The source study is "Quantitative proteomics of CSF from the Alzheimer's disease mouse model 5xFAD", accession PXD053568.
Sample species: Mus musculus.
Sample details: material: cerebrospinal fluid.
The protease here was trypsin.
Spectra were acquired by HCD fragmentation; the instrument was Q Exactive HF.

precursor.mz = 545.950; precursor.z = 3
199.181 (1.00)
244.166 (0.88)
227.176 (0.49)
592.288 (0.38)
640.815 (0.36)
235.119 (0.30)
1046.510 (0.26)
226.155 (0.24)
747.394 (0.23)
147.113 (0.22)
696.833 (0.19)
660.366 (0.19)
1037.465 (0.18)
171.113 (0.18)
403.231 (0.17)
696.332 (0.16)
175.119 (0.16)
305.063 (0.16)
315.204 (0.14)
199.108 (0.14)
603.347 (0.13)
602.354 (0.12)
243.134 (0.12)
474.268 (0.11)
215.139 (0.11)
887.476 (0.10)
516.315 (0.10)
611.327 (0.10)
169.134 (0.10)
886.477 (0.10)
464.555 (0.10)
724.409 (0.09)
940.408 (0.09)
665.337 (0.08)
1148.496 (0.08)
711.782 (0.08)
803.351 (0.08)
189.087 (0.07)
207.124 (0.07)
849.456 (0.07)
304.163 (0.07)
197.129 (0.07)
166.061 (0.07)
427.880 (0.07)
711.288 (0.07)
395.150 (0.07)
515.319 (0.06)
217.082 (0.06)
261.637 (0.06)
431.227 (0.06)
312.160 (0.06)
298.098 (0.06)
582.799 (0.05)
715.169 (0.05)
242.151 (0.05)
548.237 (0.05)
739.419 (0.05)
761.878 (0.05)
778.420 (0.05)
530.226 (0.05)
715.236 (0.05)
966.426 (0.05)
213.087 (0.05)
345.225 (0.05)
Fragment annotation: 147.11 y1 +K; 244.17 y2 +P; 315.20 y3 +A; 515.32 y5 +SL; 602.35 y6 +S; 886.48 y8 +FH; 1046.51 y9 +C[Carbamidomethyl]; 592.29 y10(2+) +H; 640.82 y11(2+) +P; 761.88 y13(2+) +LE; 227.18 b2 +LL; 226.16 y2-H2O; 696.33 y12-H2O(2+); 199.18 a2; 207.12 int. PH-CO; 215.14 int. LE-CO; 235.12 int. PH; 243.13 int. LE; 298.10 int. HC[Carbamidomethyl]; 395.15 int. PHC[Carbamidomethyl]; 696.83 y12-H2O(2+)+i; 887.48 y8+i
Proposed peptides:
1. LLEPHC[Carbamidomethyl]FHSSLAPK, 99%
Modifications: carbamidomethylation on C6
Bond coverage: 11 of 13
Source protein: Complement component C7 (C7, D3YXF5)
Neutral mass: 1634.828 Da
Probably co-isolated: AAVAIQSQFR/2 at m/z 545.81, with 175.12 y1; 242.15 b3; 665.34 y5; 778.42 y6; 849.46 y7